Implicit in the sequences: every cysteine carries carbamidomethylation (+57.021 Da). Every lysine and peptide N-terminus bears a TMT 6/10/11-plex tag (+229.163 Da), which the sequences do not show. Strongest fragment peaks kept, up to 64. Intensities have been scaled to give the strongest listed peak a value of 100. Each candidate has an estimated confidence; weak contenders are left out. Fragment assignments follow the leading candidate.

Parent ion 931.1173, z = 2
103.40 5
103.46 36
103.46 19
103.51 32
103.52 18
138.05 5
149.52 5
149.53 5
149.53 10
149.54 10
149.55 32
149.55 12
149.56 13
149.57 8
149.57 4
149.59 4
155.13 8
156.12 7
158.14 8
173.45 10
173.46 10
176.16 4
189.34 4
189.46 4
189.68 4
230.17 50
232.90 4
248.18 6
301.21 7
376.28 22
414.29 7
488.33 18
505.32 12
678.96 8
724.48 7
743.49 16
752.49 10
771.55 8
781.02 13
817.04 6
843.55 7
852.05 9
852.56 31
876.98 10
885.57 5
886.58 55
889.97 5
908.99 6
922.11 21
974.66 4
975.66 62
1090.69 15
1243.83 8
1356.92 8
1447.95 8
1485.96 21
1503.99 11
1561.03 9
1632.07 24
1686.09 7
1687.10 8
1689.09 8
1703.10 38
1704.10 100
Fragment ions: {"y4": 975.66, "b4": 886.58, "tag ion": 230.17, "y1": 376.28, "precursor-H2O^2+": 922.11, "b7": 1485.96, "y4^2+": 488.33, "b7^2+": 743.49, "y5": 1090.69, "y7^2+": 781.02, "y2": 505.32, "y7": 1561.03, "y6": 1447.95, "b3": 771.55, "b6": 1356.92, "b5": 1243.83, "b6^2+": 678.96, "b2": 414.29, "y6^2+": 724.48, "b1": 301.21}
Proposed peptides:
1) ALKDKIEK, probability 70%
2) AIKDKIEK, probability 30%
Mass alone cannot separate the I and L versions.

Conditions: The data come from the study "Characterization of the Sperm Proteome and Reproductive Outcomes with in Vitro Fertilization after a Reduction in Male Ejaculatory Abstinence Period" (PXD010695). Organism(s): Homo sapiens. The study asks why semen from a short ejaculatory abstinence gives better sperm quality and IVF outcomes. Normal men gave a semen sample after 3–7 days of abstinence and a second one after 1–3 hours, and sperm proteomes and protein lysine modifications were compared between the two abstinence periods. Sample details: material: sperm from semen; clinical group: normal. Enzyme: trypsin. For these measurements the instrument was Orbitrap Fusion and fragmentation was done by HCD.